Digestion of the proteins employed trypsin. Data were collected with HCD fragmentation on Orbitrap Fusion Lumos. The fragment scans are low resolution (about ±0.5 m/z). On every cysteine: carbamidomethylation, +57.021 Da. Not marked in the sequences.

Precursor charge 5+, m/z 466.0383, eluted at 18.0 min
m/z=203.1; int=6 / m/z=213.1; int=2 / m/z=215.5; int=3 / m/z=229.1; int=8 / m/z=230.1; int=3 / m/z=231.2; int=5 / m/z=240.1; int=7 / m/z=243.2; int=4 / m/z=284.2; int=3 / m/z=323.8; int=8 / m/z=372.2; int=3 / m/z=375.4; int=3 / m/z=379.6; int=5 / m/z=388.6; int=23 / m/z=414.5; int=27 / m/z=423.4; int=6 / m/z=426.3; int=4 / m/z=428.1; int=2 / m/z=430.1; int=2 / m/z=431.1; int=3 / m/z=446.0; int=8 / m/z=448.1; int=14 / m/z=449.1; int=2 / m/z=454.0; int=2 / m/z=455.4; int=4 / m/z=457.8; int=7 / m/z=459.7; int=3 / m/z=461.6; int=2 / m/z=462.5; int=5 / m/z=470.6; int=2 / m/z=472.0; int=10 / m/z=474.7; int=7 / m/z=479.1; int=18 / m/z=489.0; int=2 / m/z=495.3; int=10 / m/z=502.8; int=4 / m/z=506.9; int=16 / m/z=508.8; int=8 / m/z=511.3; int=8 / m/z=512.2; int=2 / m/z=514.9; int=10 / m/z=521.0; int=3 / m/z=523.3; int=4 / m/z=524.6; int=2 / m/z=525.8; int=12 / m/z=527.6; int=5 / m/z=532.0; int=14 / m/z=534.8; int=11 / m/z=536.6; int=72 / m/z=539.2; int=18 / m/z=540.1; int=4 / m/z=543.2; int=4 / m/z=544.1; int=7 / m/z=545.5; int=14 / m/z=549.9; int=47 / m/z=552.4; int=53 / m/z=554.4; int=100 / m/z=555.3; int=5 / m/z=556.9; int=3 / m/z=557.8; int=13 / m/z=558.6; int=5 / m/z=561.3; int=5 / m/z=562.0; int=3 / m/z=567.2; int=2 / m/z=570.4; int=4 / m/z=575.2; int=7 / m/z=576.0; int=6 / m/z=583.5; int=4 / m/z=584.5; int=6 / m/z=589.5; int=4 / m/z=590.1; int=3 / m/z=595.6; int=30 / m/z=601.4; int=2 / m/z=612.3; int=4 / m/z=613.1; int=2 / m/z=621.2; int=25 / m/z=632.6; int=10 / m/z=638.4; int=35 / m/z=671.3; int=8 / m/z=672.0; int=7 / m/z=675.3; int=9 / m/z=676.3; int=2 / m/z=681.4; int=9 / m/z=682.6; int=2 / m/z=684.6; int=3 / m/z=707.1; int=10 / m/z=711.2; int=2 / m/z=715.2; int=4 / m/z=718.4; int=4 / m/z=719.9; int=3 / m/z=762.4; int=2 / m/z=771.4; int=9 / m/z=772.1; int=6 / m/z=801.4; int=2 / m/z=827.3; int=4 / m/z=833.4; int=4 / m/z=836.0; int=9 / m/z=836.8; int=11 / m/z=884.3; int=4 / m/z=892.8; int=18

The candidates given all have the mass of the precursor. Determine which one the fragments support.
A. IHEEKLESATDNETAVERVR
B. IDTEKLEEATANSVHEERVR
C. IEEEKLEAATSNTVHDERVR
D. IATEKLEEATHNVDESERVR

Option D: IATEKLEEATHNVDESERVR. Count the b and y ions that match: 13 for A, 15 for B, 17 for C and 32 for D.

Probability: 0.99
Fragment ions:
y9^2+	552.4
b6-H2O or y16^3+	638.4
y15^3+	595.6
y10^3+	414.5
y10^2+	621.2
y15^2+	892.8
y11^3+	448.1
y14^3+	557.8
b10-H2O^2+	534.8
y8^2+	495.3
y13^3+	514.9
y12^2+	707.1
y17^3+	681.4
y14^2+	836.0
y13^2+	771.4
b5	543.2